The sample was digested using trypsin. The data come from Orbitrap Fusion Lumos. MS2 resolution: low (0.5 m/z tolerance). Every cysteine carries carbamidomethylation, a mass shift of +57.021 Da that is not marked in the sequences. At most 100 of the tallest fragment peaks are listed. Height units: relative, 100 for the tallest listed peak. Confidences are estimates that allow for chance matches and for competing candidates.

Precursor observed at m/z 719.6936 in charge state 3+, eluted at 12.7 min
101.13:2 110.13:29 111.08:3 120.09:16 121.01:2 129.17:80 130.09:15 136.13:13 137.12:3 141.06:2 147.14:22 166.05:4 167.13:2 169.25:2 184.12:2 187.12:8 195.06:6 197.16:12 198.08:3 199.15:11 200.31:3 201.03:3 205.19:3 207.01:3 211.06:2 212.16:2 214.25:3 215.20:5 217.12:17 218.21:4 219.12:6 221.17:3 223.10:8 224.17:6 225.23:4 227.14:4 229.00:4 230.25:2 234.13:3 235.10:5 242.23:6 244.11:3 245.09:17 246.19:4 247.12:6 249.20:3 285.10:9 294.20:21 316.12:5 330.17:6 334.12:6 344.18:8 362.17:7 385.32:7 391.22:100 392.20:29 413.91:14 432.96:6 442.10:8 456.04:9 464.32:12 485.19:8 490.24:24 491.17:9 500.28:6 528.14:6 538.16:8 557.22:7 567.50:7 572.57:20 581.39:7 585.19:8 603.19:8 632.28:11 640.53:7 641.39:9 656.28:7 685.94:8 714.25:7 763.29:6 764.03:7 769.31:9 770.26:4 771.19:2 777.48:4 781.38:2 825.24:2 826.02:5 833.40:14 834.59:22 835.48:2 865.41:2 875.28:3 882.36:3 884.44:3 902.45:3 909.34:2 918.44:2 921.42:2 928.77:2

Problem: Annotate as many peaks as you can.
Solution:
391.22: y3
129.17: y1-H2O
110.13: immonium H
392.20: y3+i
490.24: y4
147.14: y1
834.59: b15(2+)
294.20: y2
120.09: immonium F
413.91: b8(2+)
833.40: y7
136.13: immonium Y
464.32: b9(2+)
632.28: b6
769.31: b7
491.17: y4+i
485.19: b5
763.29: y13(2+)
242.23: b2
770.26: b7+i

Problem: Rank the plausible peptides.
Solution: KLGADFHGTFSYLDDVPFK (high, 99%)

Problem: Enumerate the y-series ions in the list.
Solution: y1, y2, y3, y4, y7 and y13.

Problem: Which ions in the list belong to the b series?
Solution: b2, b5, b6, b7, b8, b9 and b15.

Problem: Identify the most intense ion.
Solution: Ion y3 is the peak at m/z 391.22: the last 3 residues (PFK), charge 1+.

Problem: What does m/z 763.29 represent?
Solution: That's y13(2+) at m/z 763.29, in other words the last 13 residues (HGTFSYLDDVPFK), charge 2+.